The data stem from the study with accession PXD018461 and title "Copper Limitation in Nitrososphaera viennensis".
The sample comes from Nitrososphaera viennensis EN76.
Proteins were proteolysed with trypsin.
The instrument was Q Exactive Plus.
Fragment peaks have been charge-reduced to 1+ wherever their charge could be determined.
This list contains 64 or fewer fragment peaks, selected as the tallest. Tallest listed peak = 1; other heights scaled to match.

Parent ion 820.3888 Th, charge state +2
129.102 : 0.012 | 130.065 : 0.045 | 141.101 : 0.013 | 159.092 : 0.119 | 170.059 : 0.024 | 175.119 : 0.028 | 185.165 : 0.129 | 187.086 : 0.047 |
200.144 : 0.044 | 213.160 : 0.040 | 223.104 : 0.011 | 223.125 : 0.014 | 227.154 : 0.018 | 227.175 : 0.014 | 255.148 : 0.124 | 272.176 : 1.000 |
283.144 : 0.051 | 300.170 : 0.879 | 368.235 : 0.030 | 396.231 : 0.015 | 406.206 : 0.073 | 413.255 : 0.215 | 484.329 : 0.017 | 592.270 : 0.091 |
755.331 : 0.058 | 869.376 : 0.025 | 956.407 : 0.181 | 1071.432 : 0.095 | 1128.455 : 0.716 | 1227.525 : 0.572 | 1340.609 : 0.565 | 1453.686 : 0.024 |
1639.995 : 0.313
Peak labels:
ion	m/z
y1	175.119
y4	406.206
y6	592.270
y7	755.331
y8	869.376
y9	956.407
y10	1071.432
y11	1128.455
y12	1227.525
y13	1340.609
y14	1453.686
b2	300.170
b3	413.255
a2	272.176
internal-IV-CO	185.165
internal-IV	213.160
internal-II	227.175
Imm-W	159.092
Proposed sequence: WIIVGDSNYGEGSSR (near certain, 99%)
Elemental formula: C71H106N20O25
Theoretical neutral mass: 1638.7638 Da
Precursor mass error: -0.5 ppm
Share of listed intensity explained: 86%
Cleavages seen: 11 of 14
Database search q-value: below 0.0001
Protein match: Aconitate hydratase (aco, A0A060HP07)
Neutral mass: 1638.763 Da
Stretches of unproven order: G10-E11, G12-S14